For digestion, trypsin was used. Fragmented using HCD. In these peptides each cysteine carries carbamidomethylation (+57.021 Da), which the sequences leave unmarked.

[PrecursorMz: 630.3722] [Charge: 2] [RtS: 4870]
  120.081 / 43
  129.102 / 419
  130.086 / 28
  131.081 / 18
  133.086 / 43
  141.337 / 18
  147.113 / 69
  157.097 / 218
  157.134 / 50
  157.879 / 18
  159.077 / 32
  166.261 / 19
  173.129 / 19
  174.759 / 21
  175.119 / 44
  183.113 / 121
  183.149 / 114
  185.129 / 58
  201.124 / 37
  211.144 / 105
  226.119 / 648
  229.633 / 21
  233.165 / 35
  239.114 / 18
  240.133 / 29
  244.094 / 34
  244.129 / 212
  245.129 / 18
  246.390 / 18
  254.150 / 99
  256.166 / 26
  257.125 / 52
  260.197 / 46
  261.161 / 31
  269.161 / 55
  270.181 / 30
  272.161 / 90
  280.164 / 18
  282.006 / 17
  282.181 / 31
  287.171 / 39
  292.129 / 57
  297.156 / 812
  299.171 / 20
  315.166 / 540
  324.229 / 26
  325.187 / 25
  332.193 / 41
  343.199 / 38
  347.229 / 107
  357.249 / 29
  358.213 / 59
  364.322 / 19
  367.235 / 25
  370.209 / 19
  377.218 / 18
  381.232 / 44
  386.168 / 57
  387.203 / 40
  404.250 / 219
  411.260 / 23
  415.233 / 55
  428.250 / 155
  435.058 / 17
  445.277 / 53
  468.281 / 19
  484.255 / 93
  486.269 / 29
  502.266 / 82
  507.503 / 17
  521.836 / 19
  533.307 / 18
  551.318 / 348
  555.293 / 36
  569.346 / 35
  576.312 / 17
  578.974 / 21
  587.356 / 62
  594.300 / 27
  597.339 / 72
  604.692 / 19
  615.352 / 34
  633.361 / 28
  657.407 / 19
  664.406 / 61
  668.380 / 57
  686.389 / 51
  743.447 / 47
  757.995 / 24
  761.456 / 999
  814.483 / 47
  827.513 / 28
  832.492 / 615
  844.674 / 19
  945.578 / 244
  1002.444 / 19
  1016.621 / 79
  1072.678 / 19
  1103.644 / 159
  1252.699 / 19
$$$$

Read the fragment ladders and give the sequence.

The neutral mass calculated from the precursor m/z 630.3722 and charge 2+ is 1258.730 Da.

With water plus a proton (19.018) as the starting point, the y ladder from the C-terminus reads:
y1 147.113: +128.095 = K
y2 260.197: +113.084 = L/I
y3 347.229: +87.032 = S
y4 404.250: +57.021 = G
y5 551.318: +147.068 = F
y6 664.406: +113.088 = L/I
y7 761.456: +97.050 = P
y8 832.492: +71.036 = A
y9 945.578: +113.086 = L/I
y10 1016.621: +71.043 = A
y11 1103.644: +87.023 = S
MH+ exceeds the last y ion by 156.09, corresponding to a mass that would fit R, or G + V

b series from the N-terminal end, starting value H+ (1.007):
b? 157.097: +156.090 = a mass that would fit R, or G + V
b? 244.129: +87.032 = S
b? 315.166: +71.037 = A
b? 428.250: +113.084 = L/I

These steps get as far as {156.090}SALAPLFGSLK, leaving the gaps open. L is written for L/I.

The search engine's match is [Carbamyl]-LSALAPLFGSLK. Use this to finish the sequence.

156.090 Da is [Carbamyl]-L, whose residues add up to 156.090.
Total: 1258.729 Da calculated, 1258.730 Da from the precursor.

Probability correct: 99%
Labelled peaks: 120.081 immonium F; 129.102 a1; 130.086 y1-17; 131.081 int. SA-28; 147.113 y1; 157.097 b1; 157.134 int. AL-28; 159.077 int. SA; 173.129 int. SL-28; 183.113 int. SL-18; 183.149 int. PL-28; 185.129 int. AL; 201.124 int. SL; 211.144 int. PL; 226.119 b2-18; 233.165 int. LF-28; 244.129 b2; 254.150 int. SAL-18; 256.166 int. ALA; 260.197 y2; 261.161 int. LF; 272.161 int. SAL; 282.181 int. LAP; 287.171 a3; 292.129 int. FGS; 297.156 b3-18; 315.166 b3; 343.199 int. SALA; 347.229 y3; 358.213 int. PLF; 381.232 y7^2; 404.250 y4; 415.233 int. PLFG; 428.250 b4; 502.266 int. PLFGS; 533.307 y5-18; 551.318 y5; 615.352 int. PLFGSL; 664.406 y6; 743.447 y7-18; 761.456 y7; 814.483 y8-18; 832.492 y8; 945.578 y9; 1016.621 y10; 1103.644 y11